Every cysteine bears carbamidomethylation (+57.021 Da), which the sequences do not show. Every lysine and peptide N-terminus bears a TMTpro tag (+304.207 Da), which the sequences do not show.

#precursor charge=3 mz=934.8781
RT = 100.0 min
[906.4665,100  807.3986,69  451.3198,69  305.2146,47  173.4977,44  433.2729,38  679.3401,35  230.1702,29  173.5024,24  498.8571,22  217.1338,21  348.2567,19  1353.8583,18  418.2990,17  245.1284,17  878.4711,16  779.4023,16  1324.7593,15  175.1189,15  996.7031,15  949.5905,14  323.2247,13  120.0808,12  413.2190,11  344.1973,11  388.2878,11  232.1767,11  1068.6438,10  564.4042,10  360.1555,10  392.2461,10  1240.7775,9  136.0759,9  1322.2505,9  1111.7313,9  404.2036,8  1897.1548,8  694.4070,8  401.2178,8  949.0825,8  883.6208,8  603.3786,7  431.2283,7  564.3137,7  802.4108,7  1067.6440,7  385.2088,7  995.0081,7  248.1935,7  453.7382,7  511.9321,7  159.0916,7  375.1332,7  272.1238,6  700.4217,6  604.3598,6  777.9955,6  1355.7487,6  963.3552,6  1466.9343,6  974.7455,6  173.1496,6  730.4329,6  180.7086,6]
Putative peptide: QMDQVPFVSLIEDLKK (confident)
PTMs: only the fixed ones
Error: -2.1 ppm
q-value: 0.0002
Species: Rattus norvegicus
Neutral mass: 2801.612 Da
Ion assignments: y1 at 451.3198, y2 at 883.6208, y3 at 996.7031, y3^2 at 498.8571, y4 at 1111.7313, y5 at 1240.7775, y6 at 1353.8583, y7 at 1466.9343, y11 at 1897.1548, y11^2 at 949.0825, b1 at 433.2729, b2 at 564.3137, b3 at 679.3401, b4 at 807.3986, b5 at 906.4665, a4 at 779.4023, a5 at 878.4711, internal PF-CO at 217.1338, internal PF at 245.1284, internal VPF at 344.1973, internal MDQ at 375.1332, internal PFVS at 431.2283, F immonium at 120.0808, whole tag at 305.2146, y11^2 13C at 949.5905

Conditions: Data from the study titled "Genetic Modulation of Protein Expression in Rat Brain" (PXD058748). The sample was prepared from Rattus norvegicus. Sample details: material: whole brain. For digestion, trypsin was used. Instrument: Orbitrap Fusion, HCD.